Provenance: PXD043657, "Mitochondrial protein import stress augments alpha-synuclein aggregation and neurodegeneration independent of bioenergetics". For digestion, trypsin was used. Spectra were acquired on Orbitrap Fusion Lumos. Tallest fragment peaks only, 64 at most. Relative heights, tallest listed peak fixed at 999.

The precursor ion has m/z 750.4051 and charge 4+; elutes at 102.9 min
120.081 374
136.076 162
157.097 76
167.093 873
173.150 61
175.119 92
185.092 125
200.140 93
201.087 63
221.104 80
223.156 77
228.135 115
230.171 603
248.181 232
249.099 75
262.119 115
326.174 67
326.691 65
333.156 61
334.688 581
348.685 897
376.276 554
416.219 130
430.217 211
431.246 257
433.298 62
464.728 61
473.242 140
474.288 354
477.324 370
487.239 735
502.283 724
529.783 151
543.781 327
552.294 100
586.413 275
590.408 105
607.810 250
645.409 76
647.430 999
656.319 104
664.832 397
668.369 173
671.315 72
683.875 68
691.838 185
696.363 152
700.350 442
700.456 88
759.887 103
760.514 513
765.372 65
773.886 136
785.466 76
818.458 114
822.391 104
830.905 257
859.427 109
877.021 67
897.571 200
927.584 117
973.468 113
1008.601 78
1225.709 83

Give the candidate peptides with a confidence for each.
(+229.16)-SNAH(+57.02)YNLQNAFNLAEQHLGLTK(+229.16)
Confidence: highly likely

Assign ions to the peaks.
647.430 y(4) | 348.685 b(4)++ | 487.239 b(6)++ | 502.283 b(3) | 230.171 cleaved tag | 376.276 y(1) | 760.514 y(5) | 700.350 b(10)++ | 664.832 b(9)++ | 120.081 immonium F | 477.324 y(2) | 474.288 a(3) | 543.781 b(7)++ | 431.246 b(2) | 830.905 b(12)++ | 607.810 b(8)++ | 430.217 b(5)++ | 897.571 y(6) | 691.838 b(10)-NH3++ | 668.369 a(4) | 136.076 immonium Y | 696.363 b(4) | 773.886 b(11)++ | 262.119 int FN | 228.135 int NL | 973.468 b(6) | 859.427 b(5) | 590.408 y(3) | 822.391 b(12)-NH3++ | 656.319 b(9)-NH3++ | 200.140 int NL-CO | 1225.709 y(9) | 1008.601 y(7)-NH3 | 765.372 b(11)-NH3++ | 201.087 int AE | 333.156 int NAF

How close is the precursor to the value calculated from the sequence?
Referenced to the computed m/z of 750.4029, the error is +2.9 ppm.

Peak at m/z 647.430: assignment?
The peak at m/z 647.430 comes from y(4), that is, the last 4 residues (GLTK), charge 1+.

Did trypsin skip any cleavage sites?
None.

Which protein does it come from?
Spectrin beta chain, non-erythrocytic 1 (Sptbn1, Q62261), residues 228 to 249.